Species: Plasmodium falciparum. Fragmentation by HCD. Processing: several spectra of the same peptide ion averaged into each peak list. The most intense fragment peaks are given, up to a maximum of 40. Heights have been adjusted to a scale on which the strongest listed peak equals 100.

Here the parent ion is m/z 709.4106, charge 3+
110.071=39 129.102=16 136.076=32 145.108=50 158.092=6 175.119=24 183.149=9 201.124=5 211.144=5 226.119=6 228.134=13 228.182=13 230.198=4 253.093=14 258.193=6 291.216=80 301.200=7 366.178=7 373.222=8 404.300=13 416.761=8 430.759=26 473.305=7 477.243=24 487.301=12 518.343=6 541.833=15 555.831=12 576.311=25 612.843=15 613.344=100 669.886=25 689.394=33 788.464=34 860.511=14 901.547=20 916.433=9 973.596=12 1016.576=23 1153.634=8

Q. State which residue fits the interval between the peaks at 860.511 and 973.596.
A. For a gap of 113.085, the match is leucine or isoleucine (L/I), with residue mass 113.084.

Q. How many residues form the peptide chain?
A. It has 17 residues.

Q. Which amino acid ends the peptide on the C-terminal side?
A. That is arginine (R).

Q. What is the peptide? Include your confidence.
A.
#1 (itraq4)-LDK(itraq4)SQIHDIVLVGGSTR (0.99)

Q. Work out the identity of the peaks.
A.
613.344 b(8)^2
145.108 whole tag
110.071 immonium H
788.464 y(8)
689.394 y(7)
430.759 b(5)^2
576.311 y(6)
669.886 b(9)^2
175.119 y(1)
477.243 y(5)
1016.576 y(10)
901.547 y(9)
860.511 b(5)
253.093 internal HD
555.831 b(7)^2
973.596 b(6)
487.301 b(6)^2
373.222 b(2)
1153.634 y(11)
366.178 internal IHD
258.193 b(1)
158.092 y(1)-17
230.198 a(1)

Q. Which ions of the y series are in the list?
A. y1, y5, y6, y7, y8, y9, y10 and y11.